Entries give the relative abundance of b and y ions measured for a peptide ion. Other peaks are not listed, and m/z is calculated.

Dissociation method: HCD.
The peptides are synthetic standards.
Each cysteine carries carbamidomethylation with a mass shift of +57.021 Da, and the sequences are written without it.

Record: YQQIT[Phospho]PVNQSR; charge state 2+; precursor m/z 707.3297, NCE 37
[175.119,9] [y1], [262.151,6] [y2], [292.129,42] [b2], [350.690,4] [y6++], [390.210,6] [y3],
[420.188,17] [b3], [504.252,26] [y4], [533.272,3] [b4], [603.321,9] [y5], [700.374,100] [y6]

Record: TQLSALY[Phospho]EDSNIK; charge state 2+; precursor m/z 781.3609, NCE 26
[147.113,7] [y1], [230.114,100] [b2], [260.197,2] [y2], [343.198,28] [b3], [430.230,10] [b4],
[461.272,10] [y4], [501.267,6] [b5], [566.750,7] [y9++], [576.299,4] [y5], [610.266,2] [y10++],
[614.351,3] [b6], [666.808,17] [y11++], [705.341,10] [y6], [948.371,45] [y7], [986.423,2] [b8],
[1061.455,43] [y8], [1132.492,46] [y9], [1219.524,87] [y10], [1332.608,59] [y11]

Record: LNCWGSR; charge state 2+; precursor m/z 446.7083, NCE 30
[175.119,11] [y1], [228.134,25] [b2], [262.151,7] [y2], [319.172,67] [y3], [333.145,12] [y5++],
[388.165,8] [b3], [390.166,4] [y6++], [505.252,56] [y4], [665.282,100] [y5], [779.325,68] [y6]

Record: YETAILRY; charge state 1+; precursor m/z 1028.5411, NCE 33
[293.113,10] [b2], [338.182,6] [y2], [394.161,11] [b3], [451.266,6] [y3], [465.198,21] [b4],
[578.282,11] [b5], [635.388,4] [y5], [736.435,34] [y6], [847.467,20] [b7], [865.478,100] [y7]

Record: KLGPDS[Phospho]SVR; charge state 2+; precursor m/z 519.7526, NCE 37
[175.119,95] [y1], [242.186,52] [b2], [274.187,14] [y2], [299.208,24] [b3], [361.219,43] [y3],
[370.652,24] [y6++], [399.163,10] [y7++], [511.287,5] [b5], [740.297,19] [y6], [797.319,100] [y7],
[910.403,33] [y8]

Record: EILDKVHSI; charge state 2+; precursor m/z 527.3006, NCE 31
[110.071,18] [Imm-H], [132.102,9] [y1], [219.134,44] [y2], [243.134,49] [b2], [292.182,4] [y5++],
[349.695,13] [y6++], [356.193,68] [y3], [406.237,43] [y7++], [418.237,8] [b7++], [455.261,17] [y4],
[461.753,34] [b8++], [462.779,12] [y8++], [471.245,7] [b4], [583.356,30] [y5], [599.340,2] [b5],
[698.383,78] [y6], [811.467,100] [y7], [835.467,8] [b7], [922.499,4] [b8], [924.551,2] [y8]

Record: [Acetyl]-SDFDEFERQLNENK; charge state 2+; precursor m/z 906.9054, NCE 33
[147.113,56] [y1], [245.077,25] [b2], [261.156,100] [y2], [390.198,38] [y3], [392.145,64] [b3],
[504.241,54] [y4], [507.172,47] [b4], [534.717,4] [b8++], [589.302,13] [y9++], [617.325,13] [y5],
[636.215,24] [b5], [653.823,33] [y10++], [711.336,11] [y11++], [784.871,27] [y12++], [842.384,7] [y13++],
[901.485,33] [y7], [1030.528,27] [y8], [1068.427,31] [b8], [1177.596,25] [y9], [1196.485,31] [b9],
[1306.639,22] [y10], [1309.570,41] [b10], [1421.666,28] [y11], [1423.612,52] [b11], [1552.655,35] [b12],
[1666.698,15] [b13]

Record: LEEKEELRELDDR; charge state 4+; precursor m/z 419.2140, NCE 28
[175.119,34] [y1], [243.134,10] [b2], [290.146,100] [y2], [402.204,2] [y6++], [405.173,10] [y3],
[434.893,23] [y10+++], [458.746,63] [y7++], [477.907,9] [y11+++], [518.257,5] [y4], [520.922,23] [y12+++],
[523.267,50] [y8++], [587.789,99] [y9++], [629.314,4] [b5], [647.299,5] [y5], [651.836,49] [y10++],
[716.357,9] [y11++]

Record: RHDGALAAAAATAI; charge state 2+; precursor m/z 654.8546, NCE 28
[132.102,6] [y1], [203.139,11] [y2], [294.167,6] [b2], [304.187,9] [y3], [361.191,6] [b7++],
[375.224,3] [y4], [396.709,19] [b8++], [409.194,4] [b3], [432.228,72] [b9++], [467.746,100] [b10++],
[503.265,58] [b11++], [537.253,6] [b5], [553.789,36] [b12++], [589.307,10] [b13++], [650.337,3] [b6],
[721.374,7] [b7], [792.411,11] [b8], [863.448,18] [b9], [934.485,17] [b10], [1005.522,22] [b11],
[1106.570,8] [b12]

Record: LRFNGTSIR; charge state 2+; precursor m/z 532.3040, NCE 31
[175.119,80] [y1], [270.192,18] [b2], [288.203,4] [y2], [375.235,3] [y3], [475.762,14] [y8++],
[531.304,2] [b4], [533.304,56] [y5], [647.347,28] [y6], [689.373,11] [b6], [776.405,44] [b7],
[794.416,100] [y7], [889.489,32] [b8]

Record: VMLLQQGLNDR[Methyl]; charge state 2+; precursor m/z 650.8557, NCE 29
[189.135,23] [y1], [231.116,100] [b2], [304.162,4] [y2], [344.200,68] [b3], [418.204,17] [y3],
[422.717,13] [y7++], [457.284,11] [b4], [479.259,10] [y8++], [531.289,14] [y4], [535.801,10] [y9++],
[585.343,9] [b5], [588.310,65] [y5], [601.322,3] [y10++], [716.369,77] [y6], [844.427,98] [y7],
[957.511,77] [y8], [1070.595,42] [y9]

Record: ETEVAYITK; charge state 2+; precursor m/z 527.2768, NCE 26
[147.113,6] [y1], [231.098,10] [b2], [248.160,24] [y2], [347.710,2] [y6++], [360.140,4] [b3],
[361.245,24] [y3], [462.755,3] [y8++], [524.308,39] [y4], [595.345,100] [y5], [694.413,39] [y6],
[823.456,28] [y7], [924.504,2] [y8]

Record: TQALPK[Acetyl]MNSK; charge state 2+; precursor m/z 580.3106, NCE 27
[147.113,9] [y1], [230.114,42] [b2], [234.145,1] [y2], [301.151,56] [b3], [348.188,3] [y3],
[373.697,6] [y6++], [414.235,11] [b4], [430.239,1] [y7++], [479.228,4] [y4], [649.334,2] [y5],
[746.387,100] [y6], [859.471,19] [y7], [930.508,60] [y8], [1013.508,3] [b9]

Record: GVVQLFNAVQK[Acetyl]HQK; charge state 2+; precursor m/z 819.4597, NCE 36
[147.113,23] [y1], [157.097,52] [b2], [256.166,58] [b3], [275.171,12] [y2], [384.224,25] [b4],
[412.230,89] [y3], [497.308,10] [b5], [582.336,78] [y4], [710.394,50] [y5], [809.463,32] [y6],
[880.500,46] [y7], [994.543,68] [y8], [1141.611,100] [y9], [1254.695,54] [y10]